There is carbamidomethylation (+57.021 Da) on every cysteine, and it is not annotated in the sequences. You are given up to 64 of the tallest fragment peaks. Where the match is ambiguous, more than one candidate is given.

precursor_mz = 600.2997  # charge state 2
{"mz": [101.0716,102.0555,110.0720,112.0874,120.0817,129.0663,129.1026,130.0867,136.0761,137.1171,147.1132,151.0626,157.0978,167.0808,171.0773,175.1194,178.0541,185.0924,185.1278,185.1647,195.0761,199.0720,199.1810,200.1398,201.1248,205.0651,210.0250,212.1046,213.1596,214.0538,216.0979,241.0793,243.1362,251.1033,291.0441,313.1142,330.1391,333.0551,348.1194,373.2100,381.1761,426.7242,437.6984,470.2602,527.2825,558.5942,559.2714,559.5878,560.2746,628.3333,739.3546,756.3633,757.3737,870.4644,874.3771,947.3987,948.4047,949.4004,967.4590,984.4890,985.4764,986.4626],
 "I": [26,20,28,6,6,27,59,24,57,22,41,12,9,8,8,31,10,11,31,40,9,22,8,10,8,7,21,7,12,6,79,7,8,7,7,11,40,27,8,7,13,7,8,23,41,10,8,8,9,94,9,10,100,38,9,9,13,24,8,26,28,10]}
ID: TNNLETGPSTR[Label:13C(6)15N(4)]
P(correct): 0.99
Elemental formula: C41[13C]6H80N12[15N]4O20
Calculated monoisotopic mass: 1198.5817 Da
Explained intensity: 46%
Bonds covered: 8 of 10
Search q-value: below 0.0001
From protein: Villin-1 (VIL1, P09327)
Protein positions: 506-516
Residues whose order the peaks leave open: T1-N2, S9-T10
Fragment matches: 185.1278: y1 | 373.2100: y3 | 470.2602: y4 | 527.2825: y5 | 628.3333: y6 | 757.3737: y7 | 870.4644: y8 | 984.4890: y9 | 216.0979: b2 | 330.1391: b3 | 739.3546: y7-H2O | 426.7242: y8-H2O++ | 967.4590: y9-NH3 | 199.0720: b2-NH3 | 313.1142: b3-NH3 | 157.0978: internal PS-CO | 167.0808: internal PS-H2O | 185.0924: internal PS | 243.1362: internal LE | 102.0555: Imm-E

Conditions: The study looks for host proteins near annexin A3 (ANXA3) in hepatitis C virus-infected hepatoma cells, using BioID2 proximity labeling with SILAC quantification. ANXA3-BioID2 or BioID2-only cells, HCV-infected or uninfected, were biotin-labeled. Sample details: organism: Homo sapiens; hepatitis C virus; strain: Huh7.5; material: cell lysate streptavidin pull-down; extract: biotinylated proteins, streptavidin enrichment, in-gel trypsin digest. The sample was digested using trypsin. MS2 spectra: HCD, acquired on Q Exactive.